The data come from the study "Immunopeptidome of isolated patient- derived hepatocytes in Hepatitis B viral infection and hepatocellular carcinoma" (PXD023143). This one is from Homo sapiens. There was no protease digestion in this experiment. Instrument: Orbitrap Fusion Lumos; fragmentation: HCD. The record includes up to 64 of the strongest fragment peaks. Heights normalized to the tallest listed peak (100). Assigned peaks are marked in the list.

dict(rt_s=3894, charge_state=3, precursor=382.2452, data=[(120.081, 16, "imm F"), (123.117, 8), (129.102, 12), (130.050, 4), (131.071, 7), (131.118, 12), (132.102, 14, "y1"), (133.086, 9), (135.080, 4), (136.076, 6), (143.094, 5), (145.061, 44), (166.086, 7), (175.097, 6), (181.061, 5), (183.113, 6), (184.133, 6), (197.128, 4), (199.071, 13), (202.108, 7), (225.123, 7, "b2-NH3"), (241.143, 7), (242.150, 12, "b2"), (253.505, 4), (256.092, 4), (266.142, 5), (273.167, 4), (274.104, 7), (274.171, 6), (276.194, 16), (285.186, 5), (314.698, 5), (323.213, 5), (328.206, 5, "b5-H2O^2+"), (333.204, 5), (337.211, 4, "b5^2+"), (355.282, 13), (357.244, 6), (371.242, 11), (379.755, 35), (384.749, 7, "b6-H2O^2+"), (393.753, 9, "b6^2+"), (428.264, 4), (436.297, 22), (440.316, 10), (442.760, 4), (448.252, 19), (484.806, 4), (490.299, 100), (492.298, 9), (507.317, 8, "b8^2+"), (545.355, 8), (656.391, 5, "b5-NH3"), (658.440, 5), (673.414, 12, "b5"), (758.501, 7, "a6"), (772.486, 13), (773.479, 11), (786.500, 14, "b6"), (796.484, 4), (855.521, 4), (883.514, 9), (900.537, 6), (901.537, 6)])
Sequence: LQKRFILNL [95%]
Chemical formula: C54H93N15O12; Calculated mass: 1143.7128 Da; Error: +0.8 ppm; Bonds covered: 4 of 8; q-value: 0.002; From protein: Proteasome subunit beta type-2 (PSMB2, P49721); Location: 167-175; Species: Homo sapiens